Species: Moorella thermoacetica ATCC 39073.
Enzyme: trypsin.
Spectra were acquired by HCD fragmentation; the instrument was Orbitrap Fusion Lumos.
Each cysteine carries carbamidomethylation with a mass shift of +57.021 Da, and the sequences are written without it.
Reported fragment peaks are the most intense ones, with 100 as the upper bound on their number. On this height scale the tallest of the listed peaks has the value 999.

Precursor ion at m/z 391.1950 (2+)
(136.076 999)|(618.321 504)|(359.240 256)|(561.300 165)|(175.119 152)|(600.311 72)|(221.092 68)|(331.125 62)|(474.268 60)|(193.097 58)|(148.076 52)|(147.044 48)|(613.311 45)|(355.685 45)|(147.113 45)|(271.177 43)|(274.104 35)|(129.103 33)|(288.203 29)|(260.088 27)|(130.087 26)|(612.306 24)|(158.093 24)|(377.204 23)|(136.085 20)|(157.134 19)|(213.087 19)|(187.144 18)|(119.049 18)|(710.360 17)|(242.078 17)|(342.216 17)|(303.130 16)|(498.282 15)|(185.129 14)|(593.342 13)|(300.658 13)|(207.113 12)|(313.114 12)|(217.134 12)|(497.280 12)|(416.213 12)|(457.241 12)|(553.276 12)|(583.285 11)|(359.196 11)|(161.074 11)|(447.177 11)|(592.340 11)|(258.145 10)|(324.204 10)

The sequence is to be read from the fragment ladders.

With a charge of 2+, the precursor at m/z 391.1950 amounts to 780.375 Da as a neutral molecule.

y ladder (C-terminus first), start = water + proton (19.018):
y1 175.119: +156.101 = R
y2 288.203: +113.084 = L/I
y3 359.240: +71.037 = A
y4 474.268: +115.028 = D
y5 561.300: +87.032 = S
y6 618.321: +57.021 = G
Gap between the last y ion and the whole peptide (MH+): 163.06 = Y

The sequence assigned to this spectrum is YGSDAIR, and its computed mass is 780.377 Da. The ladders do not distinguish L from I.

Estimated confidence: 99%
Explained peaks:
ion	m/z
y1	175.119
y2	288.203
y3	359.240
y4	474.268
y5	561.300
y6	618.321
b2	221.092
y1-17	158.093
y2-17	271.177
y3-17	342.216
y4-17	457.241
y6-18	600.311
y6-18(2+)	300.658
a2	193.097
internal AI-28	157.134
internal AI	185.129
internal GSD-18	242.078
internal GSD	260.088
internal SDA	274.104
internal GSDA	331.125
imm Y	136.076